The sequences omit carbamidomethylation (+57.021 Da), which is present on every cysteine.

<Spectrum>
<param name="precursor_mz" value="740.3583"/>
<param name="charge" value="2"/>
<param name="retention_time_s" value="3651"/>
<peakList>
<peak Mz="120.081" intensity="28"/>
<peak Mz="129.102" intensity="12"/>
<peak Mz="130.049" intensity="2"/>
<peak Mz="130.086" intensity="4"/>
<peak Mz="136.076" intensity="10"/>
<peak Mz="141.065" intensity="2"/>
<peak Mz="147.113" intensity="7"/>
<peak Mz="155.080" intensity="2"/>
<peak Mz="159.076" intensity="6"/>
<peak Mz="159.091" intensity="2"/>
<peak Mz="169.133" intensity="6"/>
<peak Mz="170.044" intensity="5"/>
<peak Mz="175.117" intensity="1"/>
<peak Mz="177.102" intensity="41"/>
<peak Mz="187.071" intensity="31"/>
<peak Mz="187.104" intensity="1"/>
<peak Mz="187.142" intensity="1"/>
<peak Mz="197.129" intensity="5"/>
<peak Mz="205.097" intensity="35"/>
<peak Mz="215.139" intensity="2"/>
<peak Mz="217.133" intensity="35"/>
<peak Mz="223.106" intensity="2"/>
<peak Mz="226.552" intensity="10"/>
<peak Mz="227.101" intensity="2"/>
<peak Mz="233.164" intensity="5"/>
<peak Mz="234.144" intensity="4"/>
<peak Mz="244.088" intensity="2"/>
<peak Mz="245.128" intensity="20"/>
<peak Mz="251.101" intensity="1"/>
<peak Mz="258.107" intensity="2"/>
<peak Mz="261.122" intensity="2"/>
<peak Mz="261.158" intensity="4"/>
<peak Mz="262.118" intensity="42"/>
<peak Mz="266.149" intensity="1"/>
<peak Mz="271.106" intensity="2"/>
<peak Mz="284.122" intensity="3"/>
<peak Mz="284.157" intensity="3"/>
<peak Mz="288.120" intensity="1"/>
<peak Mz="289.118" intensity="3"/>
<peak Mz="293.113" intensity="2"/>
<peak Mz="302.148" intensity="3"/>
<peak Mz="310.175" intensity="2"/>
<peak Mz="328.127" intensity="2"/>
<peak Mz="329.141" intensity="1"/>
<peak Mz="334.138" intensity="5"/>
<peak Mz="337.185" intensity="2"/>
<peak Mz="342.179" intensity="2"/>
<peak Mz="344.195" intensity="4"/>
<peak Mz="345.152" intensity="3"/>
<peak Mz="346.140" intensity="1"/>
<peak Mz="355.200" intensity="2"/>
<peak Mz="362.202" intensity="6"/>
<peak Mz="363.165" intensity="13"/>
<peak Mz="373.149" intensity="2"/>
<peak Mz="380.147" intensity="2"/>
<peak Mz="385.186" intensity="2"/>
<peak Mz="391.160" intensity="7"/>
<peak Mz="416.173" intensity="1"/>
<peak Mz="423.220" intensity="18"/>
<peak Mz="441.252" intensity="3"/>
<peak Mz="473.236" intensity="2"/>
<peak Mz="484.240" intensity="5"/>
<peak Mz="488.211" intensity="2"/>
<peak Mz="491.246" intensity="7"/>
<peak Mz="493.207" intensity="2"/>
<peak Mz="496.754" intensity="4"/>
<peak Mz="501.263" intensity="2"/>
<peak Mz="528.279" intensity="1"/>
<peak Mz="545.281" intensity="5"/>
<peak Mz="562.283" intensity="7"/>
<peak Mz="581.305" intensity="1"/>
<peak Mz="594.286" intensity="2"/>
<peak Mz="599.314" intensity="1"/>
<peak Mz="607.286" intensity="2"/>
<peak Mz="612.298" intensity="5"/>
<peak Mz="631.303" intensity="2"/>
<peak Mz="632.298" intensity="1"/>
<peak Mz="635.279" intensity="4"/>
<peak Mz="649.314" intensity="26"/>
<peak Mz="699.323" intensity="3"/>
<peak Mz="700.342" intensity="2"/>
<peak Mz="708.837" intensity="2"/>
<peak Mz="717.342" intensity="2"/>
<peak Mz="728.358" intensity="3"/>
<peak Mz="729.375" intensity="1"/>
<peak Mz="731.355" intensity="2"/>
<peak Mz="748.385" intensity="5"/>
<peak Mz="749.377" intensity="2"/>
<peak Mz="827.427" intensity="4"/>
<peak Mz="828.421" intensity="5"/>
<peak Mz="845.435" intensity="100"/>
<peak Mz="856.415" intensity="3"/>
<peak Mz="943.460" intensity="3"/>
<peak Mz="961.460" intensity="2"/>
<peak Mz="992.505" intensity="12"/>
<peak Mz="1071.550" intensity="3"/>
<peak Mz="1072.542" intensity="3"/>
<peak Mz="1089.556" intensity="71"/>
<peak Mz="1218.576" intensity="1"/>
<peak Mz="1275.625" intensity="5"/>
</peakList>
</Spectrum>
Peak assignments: 845.435: y8, 1089.556: y10, 262.118: b3, 177.102: a2, 217.133: PF-CO internal, 205.097: b2, 187.071: GE internal, 120.081: immonium F, 649.314: y6, 245.128: PF internal, 423.220: y8++, 363.165: a4, 129.102: y1-H2O, 992.505: y9, 562.283: y5, 147.113: y1, 491.246: y4, 391.160: b4, 169.133: PV-CO internal, 159.076: SA internal, 362.202: y3, 748.385: y7, 484.240: PVSAE internal, 334.138: FGE internal, 197.129: PV internal, 1275.625: y12, 545.281: y10++, 612.298: PVSAEQ internal, 130.086: y1-NH3, 496.754: y9++, 827.427: y8-H2O, 234.144: y2, 344.195: y3-H2O, 635.279: b6, 441.252: PFPV internal, 1071.550: y10-H2O, 284.122: GEP internal, 488.211: b5, 355.200: PVSA internal, 473.236: y4-H2O, 607.286: a6, 631.303: y6-H2O, 342.179: PFP internal, 731.355: precursor-H2O++, 373.149: b4-H2O, 258.107: EQ internal, 227.101: EP internal, 141.065: SA-H2O internal, 416.173: SAEQ internal, 599.314: PFPVSA internal, 528.279: PFPVS internal, 288.120: SAE internal
ID: GFGEPFPVSAEQSK, probability 99%
Elemental formula: C67H98N16O22
Calculated monoisotopic mass: 1478.7042 Da
Mass error: -1.4 ppm
Backbone bonds with an ion: 12 of 13
Protein match: GTPase Der (der, H9UEJ0)
Protein positions: 170-183
Taxon: Fervidobacterium pennivorans
Observed mass: 1478.702 Da
Cleavage: one end was not made by the enzyme
Order taken from the database: G1-F2

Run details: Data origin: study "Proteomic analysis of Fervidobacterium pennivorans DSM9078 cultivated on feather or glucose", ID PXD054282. The material is from Fervidobacterium pennivorans DSM 9078. Recorded for this sample: strain: DSM 9078; genome: CP003260. The peptides result from digestion with trypsin. Measured on Orbitrap Exploris 480.